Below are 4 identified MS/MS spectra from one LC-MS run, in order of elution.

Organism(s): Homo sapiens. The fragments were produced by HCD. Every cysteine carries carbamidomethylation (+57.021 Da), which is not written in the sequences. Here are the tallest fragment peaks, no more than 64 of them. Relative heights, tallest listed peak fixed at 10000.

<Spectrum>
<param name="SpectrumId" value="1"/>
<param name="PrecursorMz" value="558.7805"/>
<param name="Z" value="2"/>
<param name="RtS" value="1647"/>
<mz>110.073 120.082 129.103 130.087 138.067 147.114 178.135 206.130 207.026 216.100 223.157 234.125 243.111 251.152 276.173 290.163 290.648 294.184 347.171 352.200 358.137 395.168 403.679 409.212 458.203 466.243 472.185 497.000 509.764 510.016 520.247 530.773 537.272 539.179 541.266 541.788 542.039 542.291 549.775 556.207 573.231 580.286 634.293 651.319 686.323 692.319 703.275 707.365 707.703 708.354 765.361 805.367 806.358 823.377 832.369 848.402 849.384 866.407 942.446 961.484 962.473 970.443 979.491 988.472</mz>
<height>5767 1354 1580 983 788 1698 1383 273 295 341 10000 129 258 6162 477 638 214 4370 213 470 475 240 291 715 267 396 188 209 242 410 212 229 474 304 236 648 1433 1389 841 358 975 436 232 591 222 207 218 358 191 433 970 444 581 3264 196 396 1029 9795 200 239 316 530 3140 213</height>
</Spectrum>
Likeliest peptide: HITNNQDFK
P(correct): 99%
Share of listed intensity explained: 83%; Taxon: Homo sapiens; Order not shown by the fragments: none
Peak annotations: 110.07 H immonium | 120.08 F immonium | 129.10 y(1)-18 | 130.09 y(1)-17 | 147.11 y(1) | 216.10 TN internal | 223.16 a(2) | 243.11 NQ internal | 251.15 b(2) | 276.17 y(2)-18 | 290.65 b(5)^2 | 294.18 y(2) | 352.20 b(3) | 358.14 NQD internal | 403.68 b(7)-17^2 | 409.21 y(3) | 458.20 TNNQ internal | 466.24 b(4) | 472.19 NNQD internal | 520.25 y(4)-17 | 537.27 y(4) | 549.78 p-18^2 | 580.29 b(5) | 634.29 y(5)-17 | 651.32 y(5) | 708.35 b(6) | 765.36 y(6) | 805.37 b(7)-18 | 806.36 b(7)-17 | 823.38 b(7) | 848.40 y(7)-18 | 849.38 y(7)-17 | 866.41 y(7) | 942.45 a(8) | 961.48 y(8)-18 | 962.47 y(8)-17 | 970.44 b(8) | 979.49 y(8)

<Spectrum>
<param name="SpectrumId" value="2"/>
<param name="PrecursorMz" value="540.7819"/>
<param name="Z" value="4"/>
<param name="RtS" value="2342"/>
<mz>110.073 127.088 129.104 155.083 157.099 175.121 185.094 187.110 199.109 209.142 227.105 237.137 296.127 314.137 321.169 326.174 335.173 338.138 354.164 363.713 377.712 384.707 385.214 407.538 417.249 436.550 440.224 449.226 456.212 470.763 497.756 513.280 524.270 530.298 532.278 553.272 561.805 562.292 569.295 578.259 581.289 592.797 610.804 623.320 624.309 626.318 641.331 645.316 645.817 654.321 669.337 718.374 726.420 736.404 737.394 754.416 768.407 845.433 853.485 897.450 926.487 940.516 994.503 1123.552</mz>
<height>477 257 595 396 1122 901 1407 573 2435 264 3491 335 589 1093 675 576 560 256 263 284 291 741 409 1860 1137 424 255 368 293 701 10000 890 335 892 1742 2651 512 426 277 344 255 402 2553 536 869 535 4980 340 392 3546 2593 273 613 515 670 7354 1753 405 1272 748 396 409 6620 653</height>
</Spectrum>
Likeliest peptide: KGPTEQLVSPEPEVHDIER
P(correct): 99%
Share of listed intensity explained: 91%; Taxon: Homo sapiens; Order not shown by the fragments: K1-Q6, I17-E18
Peak annotations: 110.07 H immonium | 127.09 GP-28 internal | 155.08 GP internal | 157.10 SP-28 internal | 175.12 y(1) | 185.09 SP internal | 187.11 VS internal | 199.11 PT internal | 209.14 VH-28 internal | 227.11 PE internal | 237.14 VH internal | 296.13 SPE-18 internal | 314.14 SPE internal | 321.17 b(6)^2 | 326.17 PEV internal | 335.17 y(5)^2 | 377.71 b(7)^2 | 384.71 y(6)^2 | 407.54 y(10)^3 | 417.25 y(3) | 436.55 y(11)^3 | 440.22 y(7)-18^2 | 449.23 y(7)^2 | 456.21 PTEQ internal | 470.76 b(9)^2 | 497.76 y(8)^2 | 532.28 y(4) | 553.27 y(9)-18^2 | 569.30 PTEQL internal | 578.26 PEVHD internal | 610.80 y(10)^2 | 623.32 b(6)-18 | 624.31 b(6)-17 | 641.33 b(6) | 645.32 y(11)-18^2 | 645.82 y(11)-18^2 M+1 | 654.32 y(11)^2 | 669.34 y(5) | 726.42 a(7) | 736.40 b(7)-18 | 737.39 b(7)-17 | 754.42 b(7) | 768.41 y(6) | 853.49 b(8) | 897.45 y(7) | 940.52 b(9) | 994.50 y(8) | 1123.55 y(9)

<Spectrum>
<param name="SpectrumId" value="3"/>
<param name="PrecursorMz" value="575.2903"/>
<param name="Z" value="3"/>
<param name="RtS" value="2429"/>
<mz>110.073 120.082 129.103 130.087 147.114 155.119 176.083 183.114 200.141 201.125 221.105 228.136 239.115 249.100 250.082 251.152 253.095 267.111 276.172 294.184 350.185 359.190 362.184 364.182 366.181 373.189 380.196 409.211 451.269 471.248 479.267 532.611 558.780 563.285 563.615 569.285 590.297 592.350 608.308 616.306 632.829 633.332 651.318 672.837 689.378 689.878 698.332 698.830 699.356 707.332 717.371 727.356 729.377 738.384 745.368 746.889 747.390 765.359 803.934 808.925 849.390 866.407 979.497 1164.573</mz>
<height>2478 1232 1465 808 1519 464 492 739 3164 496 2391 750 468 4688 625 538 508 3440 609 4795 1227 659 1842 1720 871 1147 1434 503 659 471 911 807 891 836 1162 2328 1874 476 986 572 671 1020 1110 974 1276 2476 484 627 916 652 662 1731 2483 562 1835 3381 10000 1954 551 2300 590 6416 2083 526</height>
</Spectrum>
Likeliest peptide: EHLLDHITNNQDFK
P(correct): 99%
Share of listed intensity explained: 58%; Taxon: Homo sapiens; Order not shown by the fragments: E1-H2, L4-D5, N10-Q11
Peak annotations: 110.07 H immonium | 120.08 F immonium | 129.10 y(1)-18 | 130.09 y(1)-17 | 147.11 y(1) | 239.12 a(2) | 249.10 b(2)-18 | 251.15 HL internal | 253.10 DH internal | 267.11 b(2) | 276.17 y(2)-18 | 294.18 y(2) | 362.18 b(3)-18 | 364.18 b(6)-18^2 | 366.18 LDH internal | 373.19 b(6)^2 | 380.20 b(3) | 409.21 y(3) | 471.25 b(8)-18^2 | 479.27 HLLD internal | 558.78 y(9)^2 | 569.29 p-18^3 | 590.30 b(5)-18 | 608.31 b(5) | 651.32 y(5) | 672.84 y(11)^2 | 707.33 b(12)-17^2 | 717.37 a(6) | 727.36 b(6)-18 | 729.38 y(12)^2 | 745.37 b(6) | 765.36 y(6) | 866.41 y(7) | 979.50 y(8)

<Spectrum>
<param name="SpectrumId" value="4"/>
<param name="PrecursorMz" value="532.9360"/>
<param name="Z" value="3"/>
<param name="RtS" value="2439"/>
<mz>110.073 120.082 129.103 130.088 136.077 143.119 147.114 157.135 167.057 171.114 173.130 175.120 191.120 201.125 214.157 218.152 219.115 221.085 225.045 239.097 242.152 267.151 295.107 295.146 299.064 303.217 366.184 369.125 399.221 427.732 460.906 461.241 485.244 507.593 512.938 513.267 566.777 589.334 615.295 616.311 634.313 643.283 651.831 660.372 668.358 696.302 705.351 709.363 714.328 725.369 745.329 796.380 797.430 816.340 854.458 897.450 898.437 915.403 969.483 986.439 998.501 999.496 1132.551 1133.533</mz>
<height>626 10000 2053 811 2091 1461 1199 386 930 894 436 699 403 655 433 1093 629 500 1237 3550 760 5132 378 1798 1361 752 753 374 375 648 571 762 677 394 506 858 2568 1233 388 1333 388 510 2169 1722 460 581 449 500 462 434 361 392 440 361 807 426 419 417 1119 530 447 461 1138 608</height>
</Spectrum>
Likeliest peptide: FFAVYDGHAGSQVAK
P(correct): 99%
Share of listed intensity explained: 66%; Taxon: Homo sapiens; Order not shown by the fragments: G10-V13
Peak annotations: 110.07 H immonium | 120.08 F immonium | 129.10 y(1)-18 | 130.09 y(1)-17 | 136.08 Y immonium | 143.12 AV-28 internal | 147.11 y(1) | 171.11 AV internal | 191.12 FA-28 internal | 201.13 y(2)-17 | 218.15 y(2) | 219.12 FA internal | 267.15 a(2) | 295.15 b(2) | 366.18 b(3) | 399.22 y(8)^2 | 427.73 y(9)^2 | 485.24 y(10)^2 | 566.78 y(11)^2 | 589.33 y(6) | 616.31 y(12)^2 | 651.83 y(13)^2 | 660.37 y(7) | 725.37 y(14)^2 | 797.43 y(8) | 854.46 y(9) | 969.48 y(10) | 1132.55 y(11)